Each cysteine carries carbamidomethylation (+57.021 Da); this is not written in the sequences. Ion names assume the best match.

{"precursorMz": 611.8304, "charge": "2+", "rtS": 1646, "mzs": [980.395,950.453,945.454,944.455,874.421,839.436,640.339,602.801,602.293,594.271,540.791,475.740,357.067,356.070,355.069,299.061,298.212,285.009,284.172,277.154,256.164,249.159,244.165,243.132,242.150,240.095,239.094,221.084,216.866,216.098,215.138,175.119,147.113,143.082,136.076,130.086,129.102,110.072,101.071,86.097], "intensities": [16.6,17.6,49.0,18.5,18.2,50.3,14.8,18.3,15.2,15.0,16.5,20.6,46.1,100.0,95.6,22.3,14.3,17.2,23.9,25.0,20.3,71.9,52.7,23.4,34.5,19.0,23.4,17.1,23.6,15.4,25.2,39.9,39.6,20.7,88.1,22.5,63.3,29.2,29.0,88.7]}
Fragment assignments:
y1 +K 147.113
y2 +H 284.172
y5 +LQD 640.339
y7 +AQ 839.436
y9^2 +LQ 540.791
b2 +AA 143.082
b3 +L 256.164
y1-18 129.102
y1-17 130.086
y8-17 950.453
y8-17^2 475.740
imm. L/I 86.097
imm. Q 101.071
imm. H 110.072
Peptide: AALQAQLQDHK
How sure: 99%
Modifications: none | Precursor mass error: -0.3 ppm | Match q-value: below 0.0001 | From protein: Nesprin-2 (Syne2, Q6ZWQ0) | Residues: 4756-4766 | Precursor neutral mass: 1221.646 Da

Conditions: Species of origin: Mus musculus. Proteins were proteolysed with trypsin. Fragmentation technique: HCD.